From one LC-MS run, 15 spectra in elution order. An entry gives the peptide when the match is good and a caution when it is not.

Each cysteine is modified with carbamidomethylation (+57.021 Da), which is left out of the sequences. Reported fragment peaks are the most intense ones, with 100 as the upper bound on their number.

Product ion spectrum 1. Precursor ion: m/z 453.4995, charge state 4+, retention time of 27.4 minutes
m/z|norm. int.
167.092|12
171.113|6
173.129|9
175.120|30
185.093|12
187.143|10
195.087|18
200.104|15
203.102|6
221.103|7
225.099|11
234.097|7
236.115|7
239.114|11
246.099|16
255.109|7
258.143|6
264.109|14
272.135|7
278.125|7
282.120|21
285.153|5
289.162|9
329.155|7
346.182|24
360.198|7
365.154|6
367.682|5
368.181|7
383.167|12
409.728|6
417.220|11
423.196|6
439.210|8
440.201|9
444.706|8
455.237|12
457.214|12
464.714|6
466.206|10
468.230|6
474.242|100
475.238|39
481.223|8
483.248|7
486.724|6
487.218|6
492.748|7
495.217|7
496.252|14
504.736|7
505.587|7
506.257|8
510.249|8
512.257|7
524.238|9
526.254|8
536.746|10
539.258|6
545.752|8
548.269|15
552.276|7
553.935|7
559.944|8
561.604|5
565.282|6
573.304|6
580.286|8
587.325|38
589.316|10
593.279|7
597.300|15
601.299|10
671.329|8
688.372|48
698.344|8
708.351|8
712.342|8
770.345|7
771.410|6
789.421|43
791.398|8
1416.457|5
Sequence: not identified
A peptide near this m/z would explain some peaks: IGSHTTVEGHTTIGAGNR, 4+, precursor 452.73. Ions: b2 171.11, y1 175.12, b3 258.14, y2 289.16, y3 346.18, y4 417.22, y5 474.24, b5 496.25, y6 587.33, b6 597.30, y7 688.37, y8 789.42

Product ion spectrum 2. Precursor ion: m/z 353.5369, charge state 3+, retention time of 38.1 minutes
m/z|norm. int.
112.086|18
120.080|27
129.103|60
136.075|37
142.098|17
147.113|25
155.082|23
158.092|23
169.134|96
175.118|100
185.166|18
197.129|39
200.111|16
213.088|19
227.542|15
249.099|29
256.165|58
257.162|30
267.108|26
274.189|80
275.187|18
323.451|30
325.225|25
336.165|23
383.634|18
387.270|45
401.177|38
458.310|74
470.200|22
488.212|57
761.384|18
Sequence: REDSLALVR 98%
Formula: C44H79N15O15
Theoretical neutral mass: 1057.5880 Da
Taxon: Cupriavidus metallidurans
Ion assignments:
112.09 → imm R-NH3
158.09 → y1-NH3
175.12 → y1
257.16 → y2-NH3
274.19 → y2
387.27 → y3
401.18 → b3
458.31 → y4
470.20 → b4-H2O
488.21 → b4

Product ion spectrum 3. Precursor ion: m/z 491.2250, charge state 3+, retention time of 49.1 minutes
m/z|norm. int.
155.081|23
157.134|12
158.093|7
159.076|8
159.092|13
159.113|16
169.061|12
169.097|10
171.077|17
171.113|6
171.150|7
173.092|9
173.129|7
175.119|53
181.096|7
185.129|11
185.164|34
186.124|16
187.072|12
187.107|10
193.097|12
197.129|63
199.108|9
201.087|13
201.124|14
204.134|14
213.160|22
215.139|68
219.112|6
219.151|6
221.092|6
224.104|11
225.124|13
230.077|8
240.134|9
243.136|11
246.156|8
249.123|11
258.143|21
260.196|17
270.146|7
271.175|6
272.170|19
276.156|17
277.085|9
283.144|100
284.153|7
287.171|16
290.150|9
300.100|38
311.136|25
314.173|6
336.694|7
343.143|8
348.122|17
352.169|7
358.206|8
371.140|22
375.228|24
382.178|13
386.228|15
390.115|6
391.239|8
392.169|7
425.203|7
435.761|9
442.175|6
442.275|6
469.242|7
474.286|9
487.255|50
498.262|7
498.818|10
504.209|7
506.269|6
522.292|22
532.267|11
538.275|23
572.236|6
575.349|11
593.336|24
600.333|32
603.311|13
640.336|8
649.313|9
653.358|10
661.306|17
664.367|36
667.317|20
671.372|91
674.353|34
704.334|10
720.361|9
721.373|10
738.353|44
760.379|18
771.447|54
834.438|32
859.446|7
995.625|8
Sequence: YGYNDVVEGHYR 85%
Formula: C66H90N18O21
Theoretical neutral mass: 1470.6528 Da
Taxon: Cupriavidus metallidurans
Ion assignments:
158.09 → y1-NH3
175.12 → y1
193.10 → a2
221.09 → b2
532.27 → y4
661.31 → y5
760.38 → y6
859.45 → y7

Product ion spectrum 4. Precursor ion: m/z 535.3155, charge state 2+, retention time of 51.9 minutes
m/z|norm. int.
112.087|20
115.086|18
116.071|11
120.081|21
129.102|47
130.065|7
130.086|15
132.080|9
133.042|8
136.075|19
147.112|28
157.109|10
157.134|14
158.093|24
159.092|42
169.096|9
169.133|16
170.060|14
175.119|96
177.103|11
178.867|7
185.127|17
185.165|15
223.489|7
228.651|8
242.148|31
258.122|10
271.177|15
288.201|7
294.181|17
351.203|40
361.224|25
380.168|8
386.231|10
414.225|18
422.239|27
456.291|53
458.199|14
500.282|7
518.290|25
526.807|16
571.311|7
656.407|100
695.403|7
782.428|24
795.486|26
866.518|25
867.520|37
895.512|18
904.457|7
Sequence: WARPLASLR 75%
Ion assignments:
112.09 → imm R-NH3
157.11 → y1-H2O
157.13 → LA-CO internal
158.09 → y1-NH3
159.09 → imm W
175.12 → y1
185.13 → LA internal
258.12 → b2
271.18 → y2-NH3
288.20 → y2
386.23 → a3
414.23 → b3
526.81 → prec-NH3(2+)
656.41 → y6
695.40 → b6
782.43 → b7
795.49 → y7-NH3
866.52 → y8-NH3
867.52 → a8
895.51 → b8

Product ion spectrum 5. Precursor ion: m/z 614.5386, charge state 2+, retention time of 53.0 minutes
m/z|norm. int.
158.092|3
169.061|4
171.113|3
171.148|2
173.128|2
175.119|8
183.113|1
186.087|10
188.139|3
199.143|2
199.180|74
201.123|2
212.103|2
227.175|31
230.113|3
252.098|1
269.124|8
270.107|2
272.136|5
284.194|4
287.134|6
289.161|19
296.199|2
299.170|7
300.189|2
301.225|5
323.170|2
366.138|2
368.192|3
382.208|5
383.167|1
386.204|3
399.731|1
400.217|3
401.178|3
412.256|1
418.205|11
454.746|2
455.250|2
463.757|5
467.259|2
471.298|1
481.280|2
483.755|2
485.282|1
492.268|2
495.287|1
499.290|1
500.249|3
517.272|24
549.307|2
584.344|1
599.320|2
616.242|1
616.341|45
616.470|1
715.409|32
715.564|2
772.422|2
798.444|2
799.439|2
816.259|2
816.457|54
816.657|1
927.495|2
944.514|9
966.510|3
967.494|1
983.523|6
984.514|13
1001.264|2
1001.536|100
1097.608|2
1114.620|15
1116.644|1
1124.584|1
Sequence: no confident match
A peptide near this m/z would explain some peaks: ILGQTVVVENR, 2+, precursor 614.36. Ions: y1 175.12, b2 227.18, b3 284.19, y2 289.16, b4 412.26, y3 418.21, y4 517.27, y5 616.34, y6 715.41, y7 816.46, y8 944.51, y9 1001.54, y10 1114.62

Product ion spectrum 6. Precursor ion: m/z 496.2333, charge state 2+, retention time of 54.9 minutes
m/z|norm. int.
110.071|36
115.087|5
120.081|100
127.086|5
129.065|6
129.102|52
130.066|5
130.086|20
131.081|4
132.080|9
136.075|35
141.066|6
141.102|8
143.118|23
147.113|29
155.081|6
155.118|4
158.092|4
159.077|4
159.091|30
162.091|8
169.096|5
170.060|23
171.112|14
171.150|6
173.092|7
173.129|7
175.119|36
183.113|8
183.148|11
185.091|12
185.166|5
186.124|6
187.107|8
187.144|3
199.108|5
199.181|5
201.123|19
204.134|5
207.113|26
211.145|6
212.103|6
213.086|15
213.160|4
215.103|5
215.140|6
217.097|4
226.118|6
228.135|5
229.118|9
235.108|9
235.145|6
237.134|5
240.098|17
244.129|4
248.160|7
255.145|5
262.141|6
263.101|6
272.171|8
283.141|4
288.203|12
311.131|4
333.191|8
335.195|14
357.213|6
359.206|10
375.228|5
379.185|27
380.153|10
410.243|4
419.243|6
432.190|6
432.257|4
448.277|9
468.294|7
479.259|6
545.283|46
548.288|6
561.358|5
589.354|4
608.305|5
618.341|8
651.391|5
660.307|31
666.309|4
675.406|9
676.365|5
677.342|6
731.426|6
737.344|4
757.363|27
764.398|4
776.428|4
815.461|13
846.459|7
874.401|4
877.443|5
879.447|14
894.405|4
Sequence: FSPDWSPR 90%
Formula: C46H62N12O13
Theoretical neutral mass: 990.4559 Da
Taxon: Cupriavidus metallidurans
Ion assignments:
120.08 → imm F
158.09 → y1-NH3
159.09 → imm W
175.12 → y1
207.11 → a2
217.10 → b2-H2O
235.11 → b2
255.15 → y2-NH3
272.17 → y2
359.21 → y3
379.19 → y6(2+)
545.28 → y4
660.31 → y5
757.36 → y6
Probable co-eluting peptide: LGM[Oxidation]NIISTK, 2+, precursor 496.78. Ions: y1 147.11, b2 171.11, y2 248.16, y3 335.20, b4 432.19, y4 448.28, y5 561.36, y6 675.41

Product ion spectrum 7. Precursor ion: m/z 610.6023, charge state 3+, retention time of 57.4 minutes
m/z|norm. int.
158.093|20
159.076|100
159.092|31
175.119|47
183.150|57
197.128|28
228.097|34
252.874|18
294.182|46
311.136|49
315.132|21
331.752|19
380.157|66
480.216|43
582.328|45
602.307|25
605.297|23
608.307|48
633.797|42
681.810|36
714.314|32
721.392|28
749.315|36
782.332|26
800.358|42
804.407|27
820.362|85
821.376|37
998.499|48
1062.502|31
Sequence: no peptide assigned

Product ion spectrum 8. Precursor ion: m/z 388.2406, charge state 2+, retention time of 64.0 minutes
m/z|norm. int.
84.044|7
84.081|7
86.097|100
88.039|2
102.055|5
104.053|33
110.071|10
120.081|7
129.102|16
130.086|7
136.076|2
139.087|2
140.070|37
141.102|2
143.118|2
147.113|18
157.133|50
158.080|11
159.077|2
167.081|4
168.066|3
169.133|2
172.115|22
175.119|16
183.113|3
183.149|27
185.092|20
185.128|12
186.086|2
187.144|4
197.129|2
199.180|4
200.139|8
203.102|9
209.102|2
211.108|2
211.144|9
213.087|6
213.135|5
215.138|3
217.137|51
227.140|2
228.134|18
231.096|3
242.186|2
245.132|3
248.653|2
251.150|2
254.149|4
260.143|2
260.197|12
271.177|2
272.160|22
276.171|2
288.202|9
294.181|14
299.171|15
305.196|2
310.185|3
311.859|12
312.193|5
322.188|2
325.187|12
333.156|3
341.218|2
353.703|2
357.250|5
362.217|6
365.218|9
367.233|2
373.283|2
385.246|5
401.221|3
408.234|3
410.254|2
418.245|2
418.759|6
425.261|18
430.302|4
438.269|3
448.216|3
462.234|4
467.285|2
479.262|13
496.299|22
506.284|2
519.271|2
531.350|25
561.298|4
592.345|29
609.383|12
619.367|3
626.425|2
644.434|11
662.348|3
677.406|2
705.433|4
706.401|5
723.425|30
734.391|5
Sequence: MITGLLK 95%
Formula: C35H66N8O9S
Theoretical neutral mass: 774.4673 Da
Taxon: Cupriavidus metallidurans
Ion assignments:
84.08 → imm K-NH3
86.10 → imm L/I
104.05 → imm M
129.10 → y1-H2O
130.09 → y1-NH3
147.11 → y1
217.14 → a2
242.19 → y2-H2O
245.13 → b2
254.15 → ITG-H2O internal
260.20 → y2
272.16 → ITG internal
373.28 → y3
385.25 → ITGL internal
430.30 → y4
531.35 → y5
626.43 → y6-H2O
644.43 → y6
Probable co-eluting peptide: ETPLNLAHLR, 3+, precursor 388.56. Ions: y1 175.12, b2 231.10, y2 288.20, y3 425.26, y4 496.30, y5 609.38, y6 723.43

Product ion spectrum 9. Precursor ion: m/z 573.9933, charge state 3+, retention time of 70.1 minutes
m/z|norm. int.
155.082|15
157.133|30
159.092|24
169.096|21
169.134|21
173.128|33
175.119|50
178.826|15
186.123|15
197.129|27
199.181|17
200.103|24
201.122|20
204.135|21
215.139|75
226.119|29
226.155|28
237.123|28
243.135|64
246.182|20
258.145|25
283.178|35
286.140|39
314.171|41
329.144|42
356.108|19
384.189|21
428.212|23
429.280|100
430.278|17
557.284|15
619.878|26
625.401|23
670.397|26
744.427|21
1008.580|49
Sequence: unassigned

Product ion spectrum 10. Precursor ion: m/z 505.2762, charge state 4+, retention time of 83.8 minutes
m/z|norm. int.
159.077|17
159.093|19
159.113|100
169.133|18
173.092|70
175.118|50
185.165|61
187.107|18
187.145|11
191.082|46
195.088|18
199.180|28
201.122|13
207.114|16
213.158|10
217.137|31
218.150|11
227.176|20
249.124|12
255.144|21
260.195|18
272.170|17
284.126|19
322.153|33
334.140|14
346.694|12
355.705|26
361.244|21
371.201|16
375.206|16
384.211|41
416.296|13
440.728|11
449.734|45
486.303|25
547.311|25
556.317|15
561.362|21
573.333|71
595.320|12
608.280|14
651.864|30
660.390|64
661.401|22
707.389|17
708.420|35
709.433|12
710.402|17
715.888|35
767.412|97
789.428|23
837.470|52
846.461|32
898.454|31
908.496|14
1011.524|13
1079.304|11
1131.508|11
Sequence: IVNNFQLERPFEDLKR 99%
Formula: C91H144N26O26
Theoretical neutral mass: 2017.0745 Da
Taxon: Cupriavidus metallidurans
Ion assignments:
175.12 → y1
185.17 → a2
213.16 → b2
416.30 → y3
595.32 → y9(2+)
651.86 → y10(2+)
707.39 → y11-NH3(2+)
715.89 → y11(2+)
789.43 → y12(2+)
846.46 → y13(2+)

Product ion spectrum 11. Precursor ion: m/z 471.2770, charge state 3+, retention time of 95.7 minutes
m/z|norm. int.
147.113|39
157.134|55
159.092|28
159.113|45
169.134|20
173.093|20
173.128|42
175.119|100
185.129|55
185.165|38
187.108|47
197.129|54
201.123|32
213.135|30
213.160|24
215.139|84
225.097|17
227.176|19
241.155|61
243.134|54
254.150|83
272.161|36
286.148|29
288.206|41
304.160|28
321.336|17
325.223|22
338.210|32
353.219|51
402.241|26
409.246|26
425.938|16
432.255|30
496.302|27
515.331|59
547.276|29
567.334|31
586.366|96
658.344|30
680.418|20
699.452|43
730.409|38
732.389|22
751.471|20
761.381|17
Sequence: [Gln->pyro-Glu]-QLLSHVALAAHIR 85%
Formula: C64H106N20O16
Theoretical neutral mass: 1410.8096 Da
Taxon: Cupriavidus metallidurans
Ion assignments:
175.12 → y1
197.13 → a2
213.14 → y3(2+)
288.21 → y2
338.21 → b3
496.30 → y4
567.33 → y5
680.42 → y6
751.47 → y7

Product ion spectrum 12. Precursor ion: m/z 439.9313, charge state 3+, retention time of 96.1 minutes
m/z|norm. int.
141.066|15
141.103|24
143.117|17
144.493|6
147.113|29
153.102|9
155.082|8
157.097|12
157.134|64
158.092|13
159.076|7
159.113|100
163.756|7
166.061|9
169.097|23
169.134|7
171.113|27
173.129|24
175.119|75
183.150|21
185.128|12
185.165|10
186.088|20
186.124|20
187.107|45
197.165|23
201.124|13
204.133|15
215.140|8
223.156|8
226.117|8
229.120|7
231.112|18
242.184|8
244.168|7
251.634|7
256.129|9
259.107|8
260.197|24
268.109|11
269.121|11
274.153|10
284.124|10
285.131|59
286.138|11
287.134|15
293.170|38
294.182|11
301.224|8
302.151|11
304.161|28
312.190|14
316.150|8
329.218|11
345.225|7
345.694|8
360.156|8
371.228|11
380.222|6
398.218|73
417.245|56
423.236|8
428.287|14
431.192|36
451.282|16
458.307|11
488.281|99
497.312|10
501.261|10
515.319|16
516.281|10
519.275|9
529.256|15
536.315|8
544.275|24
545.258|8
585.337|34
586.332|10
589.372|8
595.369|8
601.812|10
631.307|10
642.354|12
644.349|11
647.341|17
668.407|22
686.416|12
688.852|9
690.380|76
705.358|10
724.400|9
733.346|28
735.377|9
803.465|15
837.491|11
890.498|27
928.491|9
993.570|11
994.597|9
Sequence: not identified
A peptide near this m/z would explain some peaks: FHLMFGPAIER, 3+, precursor 439.90. Ions: y1 175.12, y2 304.16, b3 398.22, y3 417.25, y4 488.28, b4 529.26, y5 585.34, y6 642.35, b6 733.35

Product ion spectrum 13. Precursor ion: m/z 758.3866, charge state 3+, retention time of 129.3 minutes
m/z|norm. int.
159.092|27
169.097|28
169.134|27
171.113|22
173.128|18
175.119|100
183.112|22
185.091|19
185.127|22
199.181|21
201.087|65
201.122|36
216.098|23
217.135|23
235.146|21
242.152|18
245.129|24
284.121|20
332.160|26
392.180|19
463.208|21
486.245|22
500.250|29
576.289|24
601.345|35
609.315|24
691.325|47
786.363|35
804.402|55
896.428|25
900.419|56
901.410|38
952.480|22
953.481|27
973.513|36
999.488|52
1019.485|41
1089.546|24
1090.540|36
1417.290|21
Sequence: DGSHYIINVLAASQLDLCQR 99%
Formula: C97H157N29O32S
Theoretical neutral mass: 2272.1270 Da
Taxon: Cupriavidus metallidurans
Ion assignments:
175.12 → y1
463.21 → y3
500.25 → b9(2+)
576.29 → y4
691.33 → y5
786.36 → b7
804.40 → y6
900.42 → b8
999.49 → b9
1019.49 → y8
1090.54 → y9

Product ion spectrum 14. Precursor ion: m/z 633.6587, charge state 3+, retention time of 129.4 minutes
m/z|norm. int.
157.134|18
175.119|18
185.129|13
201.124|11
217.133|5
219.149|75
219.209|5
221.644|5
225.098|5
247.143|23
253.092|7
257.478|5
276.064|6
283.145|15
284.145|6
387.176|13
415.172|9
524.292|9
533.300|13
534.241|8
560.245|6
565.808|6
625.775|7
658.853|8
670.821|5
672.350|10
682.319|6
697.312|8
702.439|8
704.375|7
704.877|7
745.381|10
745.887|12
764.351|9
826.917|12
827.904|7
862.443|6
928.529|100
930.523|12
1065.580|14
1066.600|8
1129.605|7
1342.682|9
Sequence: no reliable match

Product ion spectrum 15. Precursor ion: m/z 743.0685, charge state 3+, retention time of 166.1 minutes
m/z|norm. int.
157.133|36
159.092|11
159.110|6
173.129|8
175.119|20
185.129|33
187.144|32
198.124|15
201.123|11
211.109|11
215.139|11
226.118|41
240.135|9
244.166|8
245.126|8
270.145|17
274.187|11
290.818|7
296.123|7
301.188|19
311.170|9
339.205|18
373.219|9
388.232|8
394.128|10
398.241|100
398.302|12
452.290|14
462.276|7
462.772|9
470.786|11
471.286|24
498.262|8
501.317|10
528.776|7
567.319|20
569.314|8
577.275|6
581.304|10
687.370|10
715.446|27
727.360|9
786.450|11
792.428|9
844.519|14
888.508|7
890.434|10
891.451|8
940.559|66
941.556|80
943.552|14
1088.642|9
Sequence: ALAPTDLATLLASVYDDVPPGK 80%
Ion assignments:
157.13 → a2
185.13 → b2
270.15 → APT internal
301.19 → y3
394.13 → YDD internal
398.24 → y4
687.37 → y13(2+)
727.36 → y7
890.43 → y8
Probable co-eluting peptide: TLPQLLDGVSLFPQTLINVR, 3+, precursor 742.10. Ions: y1 175.12, b2 215.14, y2 274.19, y3 388.23, y4 501.32, y6 715.45, y8 940.56

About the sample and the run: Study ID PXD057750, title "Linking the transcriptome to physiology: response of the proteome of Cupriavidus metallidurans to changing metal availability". The analysed material came from Cupriavidus metallidurans CH34. Sample conditions: medium: Tris-buffered mineral salt medium with sodium gluconate. Proteins were subjected to digestion with trypsin. Fragment spectra were generated by HCD and measured on Orbitrap Exploris 480.